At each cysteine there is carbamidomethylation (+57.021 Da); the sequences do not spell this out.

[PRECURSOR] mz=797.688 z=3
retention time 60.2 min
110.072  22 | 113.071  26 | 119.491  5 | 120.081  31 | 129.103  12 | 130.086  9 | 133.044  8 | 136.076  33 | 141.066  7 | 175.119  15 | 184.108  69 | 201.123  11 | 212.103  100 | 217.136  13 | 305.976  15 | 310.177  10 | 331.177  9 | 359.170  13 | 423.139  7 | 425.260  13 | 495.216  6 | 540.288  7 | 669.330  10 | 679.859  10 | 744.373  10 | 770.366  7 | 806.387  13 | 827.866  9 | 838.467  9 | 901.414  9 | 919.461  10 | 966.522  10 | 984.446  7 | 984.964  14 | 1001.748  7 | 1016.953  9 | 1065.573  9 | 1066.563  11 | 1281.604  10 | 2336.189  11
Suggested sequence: (+26)-NAFACFDEEASGFIHEDHLR [0.90]
Species: Homo sapiens
Neutral mass: 2390.042 Da
Residues the ladder does not order: A4-C5, E8-G12, H18-L19
Interpreted peaks:
ion	m/z
imm. H	110.072
a1	113.071
imm. F	120.081
imm. C(cam)	133.044
b1	141.066
y1	175.119
a2	184.108
b2	212.103
a3	331.177
b3	359.170
y3	425.260
internal IHED	495.216
y4	540.288
y5	669.330
y13(2+)	770.366
y6	806.387
y14(2+)	827.866
y15(2+)	901.414
y7	919.461
y17(2+)	1016.953
y8	1066.563

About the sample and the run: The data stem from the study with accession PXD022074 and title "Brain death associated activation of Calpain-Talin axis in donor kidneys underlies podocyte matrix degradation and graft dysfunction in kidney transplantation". The sample was prepared from Homo sapiens. Sample details: run type: fraction series; material: kidney cortex biopsy, pooled; fraction: gel slice 20. Digestion was done with trypsin. Acquired on Q Exactive HF.